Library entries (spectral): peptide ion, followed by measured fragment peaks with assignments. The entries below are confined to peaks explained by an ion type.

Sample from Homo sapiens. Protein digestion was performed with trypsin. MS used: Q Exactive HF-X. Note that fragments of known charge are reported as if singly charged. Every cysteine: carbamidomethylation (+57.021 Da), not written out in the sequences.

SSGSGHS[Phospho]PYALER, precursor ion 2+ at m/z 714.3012
417.245 13 y3
485.212 10 a6
488.287 8 y4
495.193 5 b6-H2O
506.252 8 y9-H3PO4++
513.205 9 b6
582.231 19 b7-H3PO4
589.755 6 y10-H2O++
598.763 8 y10++
627.273 14 y11++
670.781 8 y12++
748.399 100 y6
817.421 39 y7-H3PO4
915.393 9 y7
954.482 35 y8-H3PO4
1052.458 19 y8
1155.506 8 b12-H3PO4
1155.547 18 y11-H3PO4
Confidence: 99%

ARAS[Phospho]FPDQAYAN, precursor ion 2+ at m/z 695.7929
204.098 36 y2
207.112 17 internal-AY-CO
213.087 10 internal-PD
235.109 20 internal-AY
341.146 11 internal-PDQ
364.178 7 b7-H3PO4++
367.163 7 y3
368.207 8 b4-H3PO4
413.170 9 b7++
477.200 15 b8++
515.273 50 b5-H3PO4
613.251 9 b5
727.356 18 b7-H3PO4
825.338 16 b7
855.414 50 b8-H3PO4
926.449 100 b9-H3PO4
953.388 28 b8
996.438 12 a9
1024.424 95 b9
1089.516 26 b10-H3PO4
1159.495 11 a10
1187.489 17 b10
1258.526 7 b11
Confidence: 99%